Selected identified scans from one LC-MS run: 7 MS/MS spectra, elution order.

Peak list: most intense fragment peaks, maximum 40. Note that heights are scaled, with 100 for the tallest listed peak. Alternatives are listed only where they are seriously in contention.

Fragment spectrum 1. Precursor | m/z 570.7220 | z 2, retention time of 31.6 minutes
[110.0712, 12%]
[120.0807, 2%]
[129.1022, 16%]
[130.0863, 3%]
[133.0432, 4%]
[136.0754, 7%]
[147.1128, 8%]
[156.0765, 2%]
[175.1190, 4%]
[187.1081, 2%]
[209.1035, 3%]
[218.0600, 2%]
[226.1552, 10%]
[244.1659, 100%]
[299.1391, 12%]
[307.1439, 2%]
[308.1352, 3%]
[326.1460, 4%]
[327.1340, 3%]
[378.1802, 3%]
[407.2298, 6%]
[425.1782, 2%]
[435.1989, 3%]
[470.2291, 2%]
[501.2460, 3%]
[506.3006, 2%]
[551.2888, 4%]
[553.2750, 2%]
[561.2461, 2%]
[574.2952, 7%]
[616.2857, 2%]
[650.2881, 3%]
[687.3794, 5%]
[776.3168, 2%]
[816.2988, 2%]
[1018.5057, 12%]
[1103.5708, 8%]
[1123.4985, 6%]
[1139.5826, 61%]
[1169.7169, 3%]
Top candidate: C[+57.0215]GFC[+57.0215]HTAC[+57.0215]K (0.90)
Fragment annotation:
[110.0712, 12%] = imm(H)
[120.0807, 2%] = imm(F)
[129.1022, 16%] = y1-18
[130.0863, 3%] = y1-17
[133.0432, 4%] = a1
[136.0754, 7%] = ?
[147.1128, 8%] = y1
[156.0765, 2%] = ?
[175.1190, 4%] = ?
[187.1081, 2%] = ?
[209.1035, 3%] = ?
[218.0600, 2%] = b2
[226.1552, 10%] = ?
[244.1659, 100%] = ?
[299.1391, 12%] = ?
[307.1439, 2%] = y2
[308.1352, 3%] = ?
[326.1460, 4%] = ?
[327.1340, 3%] = ?
[378.1802, 3%] = y3
[407.2298, 6%] = ?
[425.1782, 2%] = ?
[435.1989, 3%] = ?
[470.2291, 2%] = ?
[501.2460, 3%] = ?
[506.3006, 2%] = ?
[551.2888, 4%] = ?
[553.2750, 2%] = ?
[561.2461, 2%] = ?
[574.2952, 7%] = ?
[616.2857, 2%] = y5
[650.2881, 3%] = ?
[687.3794, 5%] = ?
[776.3168, 2%] = y6
[816.2988, 2%] = b7-18
[1018.5057, 12%] = ?
[1103.5708, 8%] = ?
[1123.4985, 6%] = ?
[1139.5826, 61%] = ?
[1169.7169, 3%] = ?

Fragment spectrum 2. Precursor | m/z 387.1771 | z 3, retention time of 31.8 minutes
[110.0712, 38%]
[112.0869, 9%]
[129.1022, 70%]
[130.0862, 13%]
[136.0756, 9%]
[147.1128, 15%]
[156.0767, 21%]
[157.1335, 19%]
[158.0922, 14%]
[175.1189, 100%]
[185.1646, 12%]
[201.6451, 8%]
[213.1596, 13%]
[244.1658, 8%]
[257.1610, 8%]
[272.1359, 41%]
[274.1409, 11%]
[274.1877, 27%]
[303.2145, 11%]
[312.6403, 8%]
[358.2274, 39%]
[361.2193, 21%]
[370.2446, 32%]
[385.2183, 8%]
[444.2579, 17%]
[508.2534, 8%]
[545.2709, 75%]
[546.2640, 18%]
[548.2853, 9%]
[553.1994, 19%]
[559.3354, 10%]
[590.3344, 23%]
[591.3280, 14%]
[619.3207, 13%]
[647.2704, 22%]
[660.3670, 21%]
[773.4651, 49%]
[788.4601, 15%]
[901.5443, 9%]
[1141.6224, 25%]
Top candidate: GDHQDVM[+15.9949]SVR (0.99)
Fragment annotation:
[110.0712, 38%] = imm(H)
[112.0869, 9%] = imm(R-17)
[129.1022, 70%] = ?
[130.0862, 13%] = ?
[136.0756, 9%] = ?
[147.1128, 15%] = ?
[156.0767, 21%] = ?
[157.1335, 19%] = ?
[158.0922, 14%] = y1-17
[175.1189, 100%] = y1
[185.1646, 12%] = ?
[201.6451, 8%] = ?
[213.1596, 13%] = ?
[244.1658, 8%] = ?
[257.1610, 8%] = y2-17
[272.1359, 41%] = ?
[274.1409, 11%] = ?
[274.1877, 27%] = y2
[303.2145, 11%] = ?
[312.6403, 8%] = ?
[358.2274, 39%] = ?
[361.2193, 21%] = y3
[370.2446, 32%] = ?
[385.2183, 8%] = ?
[444.2579, 17%] = y4-64
[508.2534, 8%] = y4
[545.2709, 75%] = ?
[546.2640, 18%] = ?
[548.2853, 9%] = ?
[553.1994, 19%] = b5
[559.3354, 10%] = ?
[590.3344, 23%] = ?
[591.3280, 14%] = ?
[619.3207, 13%] = ?
[647.2704, 22%] = ?
[660.3670, 21%] = ?
[773.4651, 49%] = ?
[788.4601, 15%] = ?
[901.5443, 9%] = ?
[1141.6224, 25%] = ?

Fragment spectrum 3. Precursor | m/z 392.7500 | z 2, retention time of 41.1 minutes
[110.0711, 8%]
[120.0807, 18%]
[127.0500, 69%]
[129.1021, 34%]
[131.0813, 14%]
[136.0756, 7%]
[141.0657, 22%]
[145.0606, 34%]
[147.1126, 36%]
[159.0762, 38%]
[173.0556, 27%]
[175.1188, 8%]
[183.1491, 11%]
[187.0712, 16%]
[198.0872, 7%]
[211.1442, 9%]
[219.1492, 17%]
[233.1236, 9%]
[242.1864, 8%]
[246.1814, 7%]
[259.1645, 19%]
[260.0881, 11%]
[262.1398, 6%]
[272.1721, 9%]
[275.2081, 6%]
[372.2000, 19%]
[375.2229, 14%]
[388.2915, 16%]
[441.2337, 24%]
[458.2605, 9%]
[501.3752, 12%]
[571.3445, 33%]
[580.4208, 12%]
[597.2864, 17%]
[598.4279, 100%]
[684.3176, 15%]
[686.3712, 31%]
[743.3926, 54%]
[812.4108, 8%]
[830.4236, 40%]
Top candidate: ADPILKK (0.99)
Fragment annotation:
[110.0711, 8%] = ?
[120.0807, 18%] = ?
[127.0500, 69%] = ?
[129.1021, 34%] = y1-18
[131.0813, 14%] = ?
[136.0756, 7%] = ?
[141.0657, 22%] = ?
[145.0606, 34%] = ?
[147.1126, 36%] = y1
[159.0762, 38%] = a2
[173.0556, 27%] = ?
[175.1188, 8%] = ?
[183.1491, 11%] = ?
[187.0712, 16%] = b2
[198.0872, 7%] = ?
[211.1442, 9%] = ?
[219.1492, 17%] = ?
[233.1236, 9%] = ?
[242.1864, 8%] = ?
[246.1814, 7%] = ?
[259.1645, 19%] = ?
[260.0881, 11%] = ?
[262.1398, 6%] = ?
[272.1721, 9%] = ?
[275.2081, 6%] = y2
[372.2000, 19%] = ?
[375.2229, 14%] = ?
[388.2915, 16%] = y3
[441.2337, 24%] = ?
[458.2605, 9%] = ?
[501.3752, 12%] = y4
[571.3445, 33%] = ?
[580.4208, 12%] = ?
[597.2864, 17%] = ?
[598.4279, 100%] = y5
[684.3176, 15%] = ?
[686.3712, 31%] = ?
[743.3926, 54%] = ?
[812.4108, 8%] = ?
[830.4236, 40%] = ?

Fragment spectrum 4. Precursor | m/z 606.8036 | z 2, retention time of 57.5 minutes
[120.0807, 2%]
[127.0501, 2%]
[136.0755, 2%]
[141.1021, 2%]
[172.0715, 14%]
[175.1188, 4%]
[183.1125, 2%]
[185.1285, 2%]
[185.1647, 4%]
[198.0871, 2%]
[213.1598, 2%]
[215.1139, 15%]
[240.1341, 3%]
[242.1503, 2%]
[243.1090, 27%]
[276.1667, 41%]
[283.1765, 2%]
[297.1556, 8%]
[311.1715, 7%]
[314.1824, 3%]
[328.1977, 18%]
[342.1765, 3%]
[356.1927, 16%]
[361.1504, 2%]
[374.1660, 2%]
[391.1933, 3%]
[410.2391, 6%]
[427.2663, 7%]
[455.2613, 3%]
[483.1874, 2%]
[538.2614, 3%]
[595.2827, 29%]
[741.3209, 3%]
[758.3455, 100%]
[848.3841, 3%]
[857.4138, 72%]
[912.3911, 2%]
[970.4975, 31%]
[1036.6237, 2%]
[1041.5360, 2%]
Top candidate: GGGALVYGFDTR (0.99)
Fragment annotation:
[120.0807, 2%] = imm(F)
[127.0501, 2%] = ?
[136.0755, 2%] = imm(Y)
[141.1021, 2%] = ?
[172.0715, 14%] = b3
[175.1188, 4%] = y1
[183.1125, 2%] = ?
[185.1285, 2%] = AL internal
[185.1647, 4%] = LV-28 internal
[198.0871, 2%] = ?
[213.1598, 2%] = LV internal
[215.1139, 15%] = a4
[240.1341, 3%] = ?
[242.1503, 2%] = GAL internal
[243.1090, 27%] = b4
[276.1667, 41%] = y2
[283.1765, 2%] = ?
[297.1556, 8%] = ?
[311.1715, 7%] = ?
[314.1824, 3%] = ?
[328.1977, 18%] = a5
[342.1765, 3%] = ?
[356.1927, 16%] = b5
[361.1504, 2%] = ?
[374.1660, 2%] = y3-17
[391.1933, 3%] = y3
[410.2391, 6%] = ?
[427.2663, 7%] = a6
[455.2613, 3%] = b6
[483.1874, 2%] = YGFD internal
[538.2614, 3%] = y4
[595.2827, 29%] = y5
[741.3209, 3%] = y6-17
[758.3455, 100%] = y6
[848.3841, 3%] = ?
[857.4138, 72%] = y7
[912.3911, 2%] = ?
[970.4975, 31%] = y8
[1036.6237, 2%] = ?
[1041.5360, 2%] = y9

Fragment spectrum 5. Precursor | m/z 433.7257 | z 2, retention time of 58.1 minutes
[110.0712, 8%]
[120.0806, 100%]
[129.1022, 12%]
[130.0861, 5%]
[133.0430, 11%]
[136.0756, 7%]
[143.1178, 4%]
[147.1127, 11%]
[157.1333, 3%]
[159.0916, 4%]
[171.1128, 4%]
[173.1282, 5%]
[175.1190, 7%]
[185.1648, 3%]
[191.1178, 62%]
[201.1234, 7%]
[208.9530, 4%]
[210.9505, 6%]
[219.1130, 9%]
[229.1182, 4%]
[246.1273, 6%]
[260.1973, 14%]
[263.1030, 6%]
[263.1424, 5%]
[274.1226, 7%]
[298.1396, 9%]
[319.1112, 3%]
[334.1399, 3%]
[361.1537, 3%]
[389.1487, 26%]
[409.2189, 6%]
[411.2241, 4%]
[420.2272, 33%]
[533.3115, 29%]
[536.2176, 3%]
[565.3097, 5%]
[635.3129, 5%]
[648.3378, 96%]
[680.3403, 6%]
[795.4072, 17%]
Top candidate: AFDIC[+57.0215]LK (0.99)
Fragment annotation:
[110.0712, 8%] = ?
[120.0806, 100%] = imm(F)
[129.1022, 12%] = y1-18
[130.0861, 5%] = y1-17
[133.0430, 11%] = imm(C(cam))
[136.0756, 7%] = ?
[143.1178, 4%] = ?
[147.1127, 11%] = y1
[157.1333, 3%] = ?
[159.0916, 4%] = ?
[171.1128, 4%] = ?
[173.1282, 5%] = ?
[175.1190, 7%] = ?
[185.1648, 3%] = ?
[191.1178, 62%] = a2
[201.1234, 7%] = DI-28 internal
[208.9530, 4%] = ?
[210.9505, 6%] = ?
[219.1130, 9%] = b2
[229.1182, 4%] = DI internal
[246.1273, 6%] = IC[+57.0215]-28 internal
[260.1973, 14%] = y2
[263.1030, 6%] = FD internal
[263.1424, 5%] = ?
[274.1226, 7%] = IC[+57.0215] internal
[298.1396, 9%] = ?
[319.1112, 3%] = ?
[334.1399, 3%] = b3
[361.1537, 3%] = ?
[389.1487, 26%] = DIC[+57.0215] internal
[409.2189, 6%] = ?
[411.2241, 4%] = ?
[420.2272, 33%] = y3
[533.3115, 29%] = y4
[536.2176, 3%] = FDIC[+57.0215] internal
[565.3097, 5%] = ?
[635.3129, 5%] = ?
[648.3378, 96%] = y5
[680.3403, 6%] = ?
[795.4072, 17%] = y6

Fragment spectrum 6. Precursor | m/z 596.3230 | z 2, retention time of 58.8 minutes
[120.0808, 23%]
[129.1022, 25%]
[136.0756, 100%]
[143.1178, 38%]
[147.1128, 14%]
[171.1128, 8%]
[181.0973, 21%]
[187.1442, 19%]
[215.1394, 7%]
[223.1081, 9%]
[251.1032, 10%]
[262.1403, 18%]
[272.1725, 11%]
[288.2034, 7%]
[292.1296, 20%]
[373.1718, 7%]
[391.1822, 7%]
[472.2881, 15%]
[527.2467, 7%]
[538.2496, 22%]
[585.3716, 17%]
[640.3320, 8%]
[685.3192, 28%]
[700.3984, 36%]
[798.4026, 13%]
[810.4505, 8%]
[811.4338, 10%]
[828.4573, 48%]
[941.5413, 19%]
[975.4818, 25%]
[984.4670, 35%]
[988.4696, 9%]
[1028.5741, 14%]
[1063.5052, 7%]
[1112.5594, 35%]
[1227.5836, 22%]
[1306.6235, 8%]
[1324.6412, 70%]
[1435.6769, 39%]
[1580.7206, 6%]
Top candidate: YSIQDITVPR (0.99)
Fragment annotation:
[120.0808, 23%] = ?
[129.1022, 25%] = ?
[136.0756, 100%] = imm(Y)
[143.1178, 38%] = ?
[147.1128, 14%] = ?
[171.1128, 8%] = ?
[181.0973, 21%] = ?
[187.1442, 19%] = ?
[215.1394, 7%] = ?
[223.1081, 9%] = a2
[251.1032, 10%] = b2
[262.1403, 18%] = ?
[272.1725, 11%] = y2
[288.2034, 7%] = ?
[292.1296, 20%] = ?
[373.1718, 7%] = ?
[391.1822, 7%] = ?
[472.2881, 15%] = y4
[527.2467, 7%] = ?
[538.2496, 22%] = ?
[585.3716, 17%] = y5
[640.3320, 8%] = ?
[685.3192, 28%] = ?
[700.3984, 36%] = y6
[798.4026, 13%] = ?
[810.4505, 8%] = y7-18
[811.4338, 10%] = y7-17
[828.4573, 48%] = y7
[941.5413, 19%] = y8
[975.4818, 25%] = ?
[984.4670, 35%] = ?
[988.4696, 9%] = ?
[1028.5741, 14%] = y9
[1063.5052, 7%] = ?
[1112.5594, 35%] = ?
[1227.5836, 22%] = ?
[1306.6235, 8%] = ?
[1324.6412, 70%] = ?
[1435.6769, 39%] = ?
[1580.7206, 6%] = ?

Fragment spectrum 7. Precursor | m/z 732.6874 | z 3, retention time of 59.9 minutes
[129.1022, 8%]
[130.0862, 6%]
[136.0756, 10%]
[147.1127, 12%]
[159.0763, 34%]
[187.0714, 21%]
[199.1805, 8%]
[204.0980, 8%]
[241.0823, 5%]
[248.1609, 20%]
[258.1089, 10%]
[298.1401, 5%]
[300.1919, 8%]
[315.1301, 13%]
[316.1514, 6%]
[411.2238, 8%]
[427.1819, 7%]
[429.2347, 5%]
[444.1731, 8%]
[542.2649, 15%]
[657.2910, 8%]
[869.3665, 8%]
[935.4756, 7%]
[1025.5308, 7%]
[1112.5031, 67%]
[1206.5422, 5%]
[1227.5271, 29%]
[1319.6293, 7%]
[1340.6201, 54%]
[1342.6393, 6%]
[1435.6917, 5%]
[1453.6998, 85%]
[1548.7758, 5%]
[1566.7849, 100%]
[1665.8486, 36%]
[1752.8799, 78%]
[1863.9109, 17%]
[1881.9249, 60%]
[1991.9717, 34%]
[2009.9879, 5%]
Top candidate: DAQESVIILDSRPDDMYTK (0.99)
Fragment annotation:
[129.1022, 8%] = y1-18
[130.0862, 6%] = y1-17
[136.0756, 10%] = imm(Y)
[147.1127, 12%] = y1
[159.0763, 34%] = a2
[187.0714, 21%] = b2
[199.1805, 8%] = ?
[204.0980, 8%] = ?
[241.0823, 5%] = ?
[248.1609, 20%] = y2
[258.1089, 10%] = QE internal
[298.1401, 5%] = ESV-18 internal
[300.1919, 8%] = SVI internal
[315.1301, 13%] = b3
[316.1514, 6%] = ESV internal
[411.2238, 8%] = y3
[427.1819, 7%] = ?
[429.2347, 5%] = ESVI internal
[444.1731, 8%] = b4
[542.2649, 15%] = y4
[657.2910, 8%] = y5
[869.3665, 8%] = y7
[935.4756, 7%] = ?
[1025.5308, 7%] = ?
[1112.5031, 67%] = y9
[1206.5422, 5%] = ?
[1227.5271, 29%] = y10
[1319.6293, 7%] = ?
[1340.6201, 54%] = y11
[1342.6393, 6%] = ?
[1435.6917, 5%] = y12-18
[1453.6998, 85%] = y12
[1548.7758, 5%] = y13-18
[1566.7849, 100%] = y13
[1665.8486, 36%] = y14
[1752.8799, 78%] = y15
[1863.9109, 17%] = y16-18
[1881.9249, 60%] = y16
[1991.9717, 34%] = y17-18
[2009.9879, 5%] = y17

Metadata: Cell-free extracts and soluble and membrane fractions from cultures grown on H2 with tetrachloroethene were analysed by discovery shotgun proteomics. These runs guided peptide selection for a targeted, heavy-peptide quantification. The protease here was trypsin. Instrument | Orbitrap Exploris 480.